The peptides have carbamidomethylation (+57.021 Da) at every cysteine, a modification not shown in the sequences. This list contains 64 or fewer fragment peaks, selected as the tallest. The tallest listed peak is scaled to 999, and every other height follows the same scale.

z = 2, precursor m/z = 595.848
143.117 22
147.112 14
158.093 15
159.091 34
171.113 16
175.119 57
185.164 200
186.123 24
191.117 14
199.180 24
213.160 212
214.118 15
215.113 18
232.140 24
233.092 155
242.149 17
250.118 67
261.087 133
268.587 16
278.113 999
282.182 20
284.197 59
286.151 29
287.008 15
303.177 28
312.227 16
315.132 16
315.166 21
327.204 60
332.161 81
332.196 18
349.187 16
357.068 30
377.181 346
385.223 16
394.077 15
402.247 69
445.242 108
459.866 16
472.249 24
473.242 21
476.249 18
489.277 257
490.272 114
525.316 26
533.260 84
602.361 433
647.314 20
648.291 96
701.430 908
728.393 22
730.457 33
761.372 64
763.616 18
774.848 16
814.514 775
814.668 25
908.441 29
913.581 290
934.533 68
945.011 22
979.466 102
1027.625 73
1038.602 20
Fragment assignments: 143.117 (VA-CO internal), 158.093 (y1-NH3), 171.113 (VA internal), 175.119 (y1), 186.123 (NV-CO internal), 214.118 (NV internal), 215.113 (y2-NH3), 232.140 (y2), 250.118 (a2), 261.087 (b2-NH3), 278.113 (b2), 286.151 (y3-NH3), 303.177 (y3), 312.227 (VIV internal), 315.166 (SVAG internal), 327.204 (NVI internal), 349.187 (a3), 377.181 (b3), 385.223 (y4-NH3), 402.247 (y4), 473.242 (b4-NH3), 489.277 (y5), 602.361 (y6), 701.430 (y7), 814.514 (y8), 913.581 (y9), 1027.625 (y10)
Likeliest peptide: YNVIVLSVAGR (confident)
Calculated monoisotopic mass: 1189.6819 Da
Protein: Uncharacterized protein (Bd0674, Q6MQ13)
Organism: Bdellovibrio bacteriovorus
Measured neutral mass: 1189.681 Da
Likely interfering peptide: VLAFLDAEDAK, 2+, precursor 596.32. Ions: 147.112 (y1), 213.160 (b2), 284.197 (b3), 533.260 (y5), 761.372 (y7), 908.441 (y8), 979.466 (y9)

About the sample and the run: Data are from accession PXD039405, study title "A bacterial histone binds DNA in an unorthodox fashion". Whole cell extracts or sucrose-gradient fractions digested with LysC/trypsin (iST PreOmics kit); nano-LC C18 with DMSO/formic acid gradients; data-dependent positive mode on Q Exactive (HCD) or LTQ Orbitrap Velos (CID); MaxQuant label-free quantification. The sample: organism: Bdellovibrio bacteriovorus; material: cells; extract: whole cell extract; method: Q Exactive, HCD, 120 min gradient. Digestion enzyme: trypsin. Fragmentation technique: HCD.